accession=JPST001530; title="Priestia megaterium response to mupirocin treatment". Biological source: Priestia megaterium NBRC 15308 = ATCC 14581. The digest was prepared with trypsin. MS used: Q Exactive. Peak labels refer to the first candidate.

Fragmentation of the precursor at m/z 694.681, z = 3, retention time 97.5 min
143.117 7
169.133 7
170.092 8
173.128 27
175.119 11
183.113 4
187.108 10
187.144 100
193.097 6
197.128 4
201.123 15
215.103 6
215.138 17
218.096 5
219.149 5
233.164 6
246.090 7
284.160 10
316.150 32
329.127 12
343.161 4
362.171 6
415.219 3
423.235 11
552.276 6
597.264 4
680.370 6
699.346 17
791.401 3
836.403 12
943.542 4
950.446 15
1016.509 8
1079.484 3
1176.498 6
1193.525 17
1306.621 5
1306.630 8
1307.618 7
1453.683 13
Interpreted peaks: 175.119 y1, 423.235 y3, 552.276 y4, 699.346 y5, 836.403 y6, 950.446 y7, 1079.484 y8, 1193.525 y9, 597.264 y9++, 1306.621 y10, 1453.683 y11, 215.138 b2, 1176.498 y9-NH3, 197.128 b2-H2O, 284.160 b3-H2O, 187.144 a2, 173.128 internal-LS-CO, 183.113 internal-LS-H2O, 187.108 internal-DV-CO, 201.123 internal-LS, 215.103 internal-DV, 316.150 internal-SLD, 362.171 internal-DVF, 415.219 internal-SLDV, 1307.618 y10 isotope
Candidates, best first:
- TLSLDVFINENHFETFR (confidence 0.99)
Modified residues: none | Explained intensity: 79% | Source protein: NAD kinase (nadK, A0A0B6AQI7) | Residues: 134-150 | Species: Priestia megaterium | Precursor neutral mass: 2081.021 Da | Order taken from the database: T1-L2, S3-V6, T15-F16